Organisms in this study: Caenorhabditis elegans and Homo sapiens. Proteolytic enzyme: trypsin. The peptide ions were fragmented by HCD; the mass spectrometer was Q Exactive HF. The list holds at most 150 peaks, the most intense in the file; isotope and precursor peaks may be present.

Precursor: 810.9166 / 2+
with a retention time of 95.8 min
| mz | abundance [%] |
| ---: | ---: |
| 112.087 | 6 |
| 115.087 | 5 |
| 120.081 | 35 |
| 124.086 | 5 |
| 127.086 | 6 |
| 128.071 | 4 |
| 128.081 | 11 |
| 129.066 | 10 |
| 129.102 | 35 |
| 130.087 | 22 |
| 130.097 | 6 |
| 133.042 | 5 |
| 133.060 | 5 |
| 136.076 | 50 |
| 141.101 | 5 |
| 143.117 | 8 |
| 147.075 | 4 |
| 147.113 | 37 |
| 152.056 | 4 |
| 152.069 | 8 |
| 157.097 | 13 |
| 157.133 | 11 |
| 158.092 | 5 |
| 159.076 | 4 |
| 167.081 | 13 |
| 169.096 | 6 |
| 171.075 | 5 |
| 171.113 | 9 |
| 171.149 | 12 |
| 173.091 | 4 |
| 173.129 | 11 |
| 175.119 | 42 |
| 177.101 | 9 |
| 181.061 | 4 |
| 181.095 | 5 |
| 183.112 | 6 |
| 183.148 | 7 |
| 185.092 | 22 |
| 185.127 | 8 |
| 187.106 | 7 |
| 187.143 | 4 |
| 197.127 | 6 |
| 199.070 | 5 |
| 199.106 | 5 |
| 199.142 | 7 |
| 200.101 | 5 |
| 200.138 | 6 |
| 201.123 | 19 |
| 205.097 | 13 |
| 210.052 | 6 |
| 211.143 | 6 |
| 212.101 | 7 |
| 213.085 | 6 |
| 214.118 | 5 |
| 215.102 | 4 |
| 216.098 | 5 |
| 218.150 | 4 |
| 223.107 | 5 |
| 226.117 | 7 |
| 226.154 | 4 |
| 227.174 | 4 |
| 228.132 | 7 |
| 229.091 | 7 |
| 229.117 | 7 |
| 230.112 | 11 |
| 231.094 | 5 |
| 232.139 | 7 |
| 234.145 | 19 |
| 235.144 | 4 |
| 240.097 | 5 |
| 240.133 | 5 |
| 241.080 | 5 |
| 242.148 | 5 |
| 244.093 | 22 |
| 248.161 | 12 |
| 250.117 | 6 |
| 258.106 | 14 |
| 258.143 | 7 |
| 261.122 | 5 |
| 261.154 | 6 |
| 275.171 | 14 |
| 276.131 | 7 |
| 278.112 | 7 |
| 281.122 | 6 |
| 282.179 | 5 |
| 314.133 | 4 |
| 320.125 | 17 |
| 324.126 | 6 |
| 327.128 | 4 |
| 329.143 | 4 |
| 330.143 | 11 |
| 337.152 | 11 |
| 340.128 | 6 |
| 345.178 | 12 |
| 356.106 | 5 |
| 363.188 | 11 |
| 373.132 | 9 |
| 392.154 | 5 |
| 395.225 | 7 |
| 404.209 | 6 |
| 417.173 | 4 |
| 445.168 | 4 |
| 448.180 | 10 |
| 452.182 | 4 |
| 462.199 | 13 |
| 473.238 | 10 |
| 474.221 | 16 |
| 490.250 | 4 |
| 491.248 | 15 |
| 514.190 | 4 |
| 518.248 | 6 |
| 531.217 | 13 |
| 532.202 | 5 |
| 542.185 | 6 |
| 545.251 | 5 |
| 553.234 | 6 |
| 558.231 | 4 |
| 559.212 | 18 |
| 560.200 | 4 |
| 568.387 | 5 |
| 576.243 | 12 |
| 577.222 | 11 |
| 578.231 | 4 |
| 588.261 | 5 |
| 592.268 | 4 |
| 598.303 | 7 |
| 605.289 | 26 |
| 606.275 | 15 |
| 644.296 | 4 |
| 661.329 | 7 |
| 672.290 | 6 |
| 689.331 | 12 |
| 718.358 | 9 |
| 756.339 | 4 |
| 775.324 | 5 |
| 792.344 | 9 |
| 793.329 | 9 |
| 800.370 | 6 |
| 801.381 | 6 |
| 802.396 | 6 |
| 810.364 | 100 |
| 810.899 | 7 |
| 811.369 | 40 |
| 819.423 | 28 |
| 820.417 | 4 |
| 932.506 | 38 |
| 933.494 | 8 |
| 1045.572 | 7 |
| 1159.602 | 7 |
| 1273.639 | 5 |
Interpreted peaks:
147.11  y1+
218.15  y2+
275.17  y3+
404.21  y4+
605.29  y6+
819.42  y8+
932.51  y9+
185.09  b2+
462.20  b4+
576.24  b5+
689.33  b6+
129.10  y1-H2O+
130.09  y1-NH3+
200.14  y2-H2O+
201.12  y2-NH3+
258.14  y3-NH3+
588.26  y6-NH3+
167.08  b2-H2O+
330.14  b3-H2O+
445.17  b4-NH3+
558.23  b5-H2O+
559.21  b5-NH3+
672.29  b6-NH3+
157.10  a2+
661.33  a6+
392.15  int YNN
136.08  imm Y
Peptide call: PSYNNIITISNEGAK
Probability: 0.99
Alternatives: none in contention
Molecular formula: C70H113N19O25
Calculated mass: 1619.8155 Da
Species: Caenorhabditis elegans